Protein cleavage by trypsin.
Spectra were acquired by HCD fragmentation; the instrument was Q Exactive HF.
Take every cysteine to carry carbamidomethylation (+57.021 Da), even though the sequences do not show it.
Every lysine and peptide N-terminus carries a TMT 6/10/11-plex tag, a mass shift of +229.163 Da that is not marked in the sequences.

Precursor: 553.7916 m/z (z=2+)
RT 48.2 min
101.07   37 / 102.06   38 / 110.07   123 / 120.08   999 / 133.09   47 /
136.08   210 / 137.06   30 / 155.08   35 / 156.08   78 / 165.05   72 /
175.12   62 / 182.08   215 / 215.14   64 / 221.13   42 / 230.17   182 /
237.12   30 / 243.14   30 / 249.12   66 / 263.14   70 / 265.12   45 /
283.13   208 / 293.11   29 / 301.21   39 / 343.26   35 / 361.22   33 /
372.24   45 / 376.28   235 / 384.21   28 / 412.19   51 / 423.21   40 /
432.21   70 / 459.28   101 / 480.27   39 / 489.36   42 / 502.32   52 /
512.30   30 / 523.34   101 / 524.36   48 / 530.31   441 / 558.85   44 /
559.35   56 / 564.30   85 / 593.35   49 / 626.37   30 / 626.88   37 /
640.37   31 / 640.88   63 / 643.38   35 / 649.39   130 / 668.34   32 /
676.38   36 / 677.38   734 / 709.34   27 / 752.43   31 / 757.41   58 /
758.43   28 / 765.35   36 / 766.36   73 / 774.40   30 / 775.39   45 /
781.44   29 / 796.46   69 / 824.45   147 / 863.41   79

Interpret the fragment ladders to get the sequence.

The precursor, m/z 553.7916 with charge state 2+, has neutral mass 1105.569 Da.

In the b series, reading runs from the N-terminus and begins at a proton (1.007):
b1 301.21: +300.20 = A with the terminal +229.16
b2 372.24: +71.03 = A
b3 459.28: +87.04 = S
b4 530.31: +71.03 = A
b5 677.38: +147.07 = F
b6 824.45: +147.07 = F
What is left from the last b ion to MH+ less water: 264.12 = a gap (could be T + Y, in either order)

Putting the steps together: AASAFF<264.12>. This is not a full sequence.

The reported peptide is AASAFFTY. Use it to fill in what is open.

TY accounts for the 264.12 gap (calc. 264.111).
The whole peptide comes to 1105.565 Da, against 1105.569 measured.

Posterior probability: 99%
Interpreted peaks: y1 at 182.08 | y2 at 283.13 | b1 at 301.21 | b2 at 372.24 | b3 at 459.28 | b4 at 530.31 | b5 at 677.38 | b6 at 824.45 | y2-H2O at 265.12 | y3-H2O at 412.19 | b4-H2O at 512.30 | a4 at 502.32 | a5 at 649.39 | a6 at 796.46 | internal FT-CO at 221.13 | internal FT at 249.12 | imm(F) at 120.08 | imm(Y) at 136.08 | intact tag at 230.17